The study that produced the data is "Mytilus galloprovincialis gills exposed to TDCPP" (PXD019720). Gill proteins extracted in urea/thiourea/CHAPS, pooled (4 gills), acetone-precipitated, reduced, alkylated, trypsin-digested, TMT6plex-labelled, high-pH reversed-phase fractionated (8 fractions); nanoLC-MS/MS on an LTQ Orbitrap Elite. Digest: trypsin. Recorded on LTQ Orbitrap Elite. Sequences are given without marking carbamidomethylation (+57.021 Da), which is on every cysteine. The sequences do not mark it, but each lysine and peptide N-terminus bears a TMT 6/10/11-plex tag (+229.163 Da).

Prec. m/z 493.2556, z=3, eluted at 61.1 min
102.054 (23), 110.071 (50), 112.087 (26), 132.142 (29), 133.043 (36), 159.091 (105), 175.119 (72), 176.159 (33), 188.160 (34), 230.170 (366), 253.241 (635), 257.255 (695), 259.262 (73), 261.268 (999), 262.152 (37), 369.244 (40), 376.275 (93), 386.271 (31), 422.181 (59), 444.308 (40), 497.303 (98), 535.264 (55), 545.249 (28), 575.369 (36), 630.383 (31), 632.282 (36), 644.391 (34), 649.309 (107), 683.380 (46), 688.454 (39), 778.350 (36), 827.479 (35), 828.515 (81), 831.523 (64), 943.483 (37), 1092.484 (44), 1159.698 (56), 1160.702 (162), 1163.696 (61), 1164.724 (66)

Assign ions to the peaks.
- 230.170: whole tag
- 649.309: y5
- 159.091: Imm-W
- 497.303: b2-NH3
- 175.119: y1
- 422.181: y3
- 535.264: y4
- 683.380: b3-NH3
- 1092.484: y8
- 262.152: y2
- 632.282: y5-NH3
- 133.043: Imm-C(cam)
- 778.350: y6
- 386.271: b1
- 112.087: Imm-R-NH3
- 102.054: Imm-E

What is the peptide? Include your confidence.
RQWENLCSR [near certain, 99%]

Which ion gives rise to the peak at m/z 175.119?
Assignment for m/z 175.119: y1, i.e. the last residue (R), charge 1+.